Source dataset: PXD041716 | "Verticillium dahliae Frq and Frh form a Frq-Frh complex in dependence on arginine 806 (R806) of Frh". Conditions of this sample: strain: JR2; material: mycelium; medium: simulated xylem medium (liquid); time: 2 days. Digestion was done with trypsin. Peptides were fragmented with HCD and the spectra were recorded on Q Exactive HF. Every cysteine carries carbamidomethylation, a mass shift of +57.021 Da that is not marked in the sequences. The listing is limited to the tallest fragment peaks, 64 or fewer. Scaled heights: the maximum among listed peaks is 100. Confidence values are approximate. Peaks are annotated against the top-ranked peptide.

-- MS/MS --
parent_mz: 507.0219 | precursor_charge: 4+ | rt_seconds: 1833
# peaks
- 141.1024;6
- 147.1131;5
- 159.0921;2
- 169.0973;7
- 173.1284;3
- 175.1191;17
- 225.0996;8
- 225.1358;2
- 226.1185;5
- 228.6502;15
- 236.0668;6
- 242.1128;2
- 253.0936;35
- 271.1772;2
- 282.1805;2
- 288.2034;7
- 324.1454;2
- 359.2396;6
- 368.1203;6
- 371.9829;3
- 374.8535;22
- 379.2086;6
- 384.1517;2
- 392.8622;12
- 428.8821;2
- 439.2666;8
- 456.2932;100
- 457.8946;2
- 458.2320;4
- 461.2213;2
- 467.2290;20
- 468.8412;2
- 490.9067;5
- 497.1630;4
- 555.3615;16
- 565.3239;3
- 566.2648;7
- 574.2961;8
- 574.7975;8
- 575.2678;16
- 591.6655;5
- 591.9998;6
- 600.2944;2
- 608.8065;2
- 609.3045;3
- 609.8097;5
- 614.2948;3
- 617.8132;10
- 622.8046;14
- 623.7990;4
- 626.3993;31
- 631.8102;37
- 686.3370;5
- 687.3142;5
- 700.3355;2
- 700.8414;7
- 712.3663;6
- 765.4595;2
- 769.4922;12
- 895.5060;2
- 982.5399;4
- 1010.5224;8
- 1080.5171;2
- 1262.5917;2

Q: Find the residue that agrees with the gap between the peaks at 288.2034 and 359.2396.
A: Gap of 71.0362 observed, consistent with residue mass 71.0371 for alanine (A).

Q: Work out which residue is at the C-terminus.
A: That is arginine (R).

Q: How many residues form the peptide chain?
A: A total of 19 residues.

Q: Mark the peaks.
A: 175.1191 y1; 288.2034 y2; 359.2396 y3; 456.2932 y4; 228.6502 y4^2+; 555.3615 y5; 626.3993 y6; 591.6655 y17^3+; 253.0936 b2; 368.1203 b3; 497.1630 b4; 575.2678 b11^2+; 631.8102 b12^2+; 700.3355 b13^2+; 467.2290 b13^3+; 490.9067 b14^3+; 271.1772 y2-NH3; 439.2666 y4-NH3; 566.2648 b11-H2O^2+; 622.8046 b12-H2O^2+; 225.0996 a2; 141.1024 int PA-CO; 169.0973 int PA; 242.1128 int PGS; 282.1805 int PAI; 591.9998 y17^3+ 13C

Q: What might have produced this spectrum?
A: DHDEAALRPGSLHAVPAIR
Probability correct: 0.99

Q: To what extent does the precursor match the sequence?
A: From the calculated m/z, 507.0211, an error of +1.6 ppm follows.

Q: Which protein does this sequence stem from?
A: Phenazine biosynthesis PhzC/PhzF protein (BJF96_g7004, A0AA44WDK4), residues 134 to 152.

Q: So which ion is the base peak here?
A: m/z 456.2932 is due to y4, that is, the last 4 residues (PAIR), charge 1+.